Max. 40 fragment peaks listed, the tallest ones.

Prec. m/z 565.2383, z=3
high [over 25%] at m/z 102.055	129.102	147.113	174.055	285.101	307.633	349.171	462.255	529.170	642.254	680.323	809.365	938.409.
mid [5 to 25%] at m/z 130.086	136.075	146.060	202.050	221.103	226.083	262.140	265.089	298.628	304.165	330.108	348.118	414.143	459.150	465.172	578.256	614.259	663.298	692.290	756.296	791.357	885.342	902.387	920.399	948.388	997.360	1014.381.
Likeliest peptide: M[Oxidation]HEDINEEW[Dioxidation]ISDK
Posterior probability: 90%
Other candidates: n/a
PTMs: oxidation on M1 and dioxidation on W9; Monoisotopic mass: 1692.6937 Da; Precursor mass error: -0.4 ppm; Intensity explained: 82%; Neutral mass: 1692.693 Da; Order not shown by the fragments: M1-H2
Labelled peaks: y1 (147.113), y2 (262.140), y3 (349.171), y4 (462.255), y5 (680.323), y6 (809.365), y7 (938.409), b2 (285.101), b3 (414.143), b4 (529.170), b4 2+ (265.089), b5 (642.254), b6 (756.296), b7 (885.342), b8 (1014.381), y1-H2O (129.102), y1-NH3 (130.086), y5-NH3 (663.298), y6-H2O (791.357), y7-H2O (920.399), b2-CH4SO (221.103), b4-CH4SO (465.172), b5-CH4SO (578.256), b8-NH3 (997.360), a5 (614.259), int(EW[Dioxidation]-H2O) (330.108), int(EW[Dioxidation]) (348.118), Imm-E (102.055)

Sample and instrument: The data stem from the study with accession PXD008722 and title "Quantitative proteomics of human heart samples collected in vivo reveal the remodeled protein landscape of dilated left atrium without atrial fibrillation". The sample was prepared from Homo sapiens. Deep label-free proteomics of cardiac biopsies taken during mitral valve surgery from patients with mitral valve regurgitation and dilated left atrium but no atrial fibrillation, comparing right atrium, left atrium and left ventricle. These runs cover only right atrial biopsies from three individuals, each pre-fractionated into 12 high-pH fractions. The sample: material: right atrium biopsy; clinical group: mitral valve regurgitation; fraction: 12. Digestion of the proteins employed trypsin. The measurements used Q Exactive as the mass spectrometer and HCD for fragmentation.